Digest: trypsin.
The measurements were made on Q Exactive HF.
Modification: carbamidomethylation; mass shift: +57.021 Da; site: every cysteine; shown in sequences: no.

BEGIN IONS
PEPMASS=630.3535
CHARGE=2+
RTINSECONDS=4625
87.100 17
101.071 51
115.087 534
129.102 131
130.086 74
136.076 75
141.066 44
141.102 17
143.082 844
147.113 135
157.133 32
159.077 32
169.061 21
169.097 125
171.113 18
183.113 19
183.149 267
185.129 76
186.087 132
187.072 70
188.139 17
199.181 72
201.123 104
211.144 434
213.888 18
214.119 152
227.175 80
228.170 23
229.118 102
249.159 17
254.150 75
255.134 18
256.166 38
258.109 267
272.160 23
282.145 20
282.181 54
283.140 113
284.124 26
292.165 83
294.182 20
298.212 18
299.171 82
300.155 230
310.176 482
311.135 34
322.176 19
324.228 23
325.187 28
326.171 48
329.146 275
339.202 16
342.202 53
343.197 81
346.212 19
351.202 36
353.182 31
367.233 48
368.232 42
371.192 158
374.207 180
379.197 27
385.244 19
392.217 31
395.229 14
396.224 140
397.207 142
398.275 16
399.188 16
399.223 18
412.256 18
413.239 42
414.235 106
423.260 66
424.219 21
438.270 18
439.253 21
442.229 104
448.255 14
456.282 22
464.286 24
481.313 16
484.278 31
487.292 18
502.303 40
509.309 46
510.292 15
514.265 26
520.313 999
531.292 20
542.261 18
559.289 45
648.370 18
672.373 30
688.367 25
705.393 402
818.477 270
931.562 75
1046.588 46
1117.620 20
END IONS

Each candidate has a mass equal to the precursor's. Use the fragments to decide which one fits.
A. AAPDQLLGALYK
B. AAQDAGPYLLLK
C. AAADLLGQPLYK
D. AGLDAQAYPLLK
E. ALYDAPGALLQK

Chosen: C (AAADLLGQPLYK). Matching b and y ions: 5 for A, 3 for B, 14 for C, 1 for D and 2 for E.

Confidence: 99%
Explained peaks: y1+ +K at 147.113; y2+ +Y at 310.176; y3+ +L at 423.260; y4+ +P at 520.313; y5+ +Q at 648.370; y6+ +G at 705.393; y7+ +L at 818.477; y8+ +L at 931.562; y9+ +D at 1046.588; y10+ +A at 1117.620; b2+ +AA at 143.082; b3+ +A at 214.119; b4+ +D at 329.146; b5+ +L at 442.229; y1-H2O+ at 129.102; y1-NH3+ at 130.086; y2-H2O+ at 292.165; y4-H2O+ at 502.303; y6-NH3+ at 688.367; b4-H2O+ at 311.135; b5-H2O+ at 424.219; a2+ at 115.087; a5+ at 414.235; int(AD-CO) at 159.077; int(LG) at 171.113; int(PL-CO) at 183.149; int(GQ) at 186.087; int(AD) at 187.072; int(LL-CO) at 199.181; int(DL-CO) at 201.123; int(PL) at 211.144; int(LL) at 227.175; int(DL) at 229.118; int(AAD) at 258.109; int(GQP) at 283.140; int(LGQ) at 299.171; int(ADL) at 300.155; int(QPL) at 339.202; int(DLL) at 342.202; int(AADL) at 371.192; int(PLY) at 374.207; int(LGQP) at 396.224; int(DLLG) at 399.223; int(LLGQ) at 412.256; int(ADLL) at 413.239; immonium Q at 101.071; immonium Y at 136.076